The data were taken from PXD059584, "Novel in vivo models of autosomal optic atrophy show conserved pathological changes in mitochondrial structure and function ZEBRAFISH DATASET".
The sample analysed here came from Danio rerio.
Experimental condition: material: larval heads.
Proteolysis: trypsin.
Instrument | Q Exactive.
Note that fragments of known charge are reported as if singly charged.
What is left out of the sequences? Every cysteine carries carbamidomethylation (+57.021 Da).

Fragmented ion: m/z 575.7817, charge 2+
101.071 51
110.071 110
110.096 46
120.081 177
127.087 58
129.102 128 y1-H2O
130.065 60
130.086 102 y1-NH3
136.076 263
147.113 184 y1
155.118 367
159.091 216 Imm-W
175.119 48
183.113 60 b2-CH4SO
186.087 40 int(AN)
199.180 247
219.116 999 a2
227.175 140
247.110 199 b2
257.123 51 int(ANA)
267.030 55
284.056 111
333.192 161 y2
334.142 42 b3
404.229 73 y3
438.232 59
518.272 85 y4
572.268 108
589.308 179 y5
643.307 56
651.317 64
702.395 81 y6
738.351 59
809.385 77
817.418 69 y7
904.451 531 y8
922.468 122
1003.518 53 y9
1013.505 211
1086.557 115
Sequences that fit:
1. M(+15.99)VSDIANAWK - almost certain
Mods: oxidation on M1
Elemental formula: C50H79N13O16S
Calculated mass: 1149.5488 Da
Mass error: +0.0 ppm
Matched intensity: 56%
Bonds covered: 9 of 9
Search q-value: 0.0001
Organism: Danio rerio
Order not fixed by the main ion series: none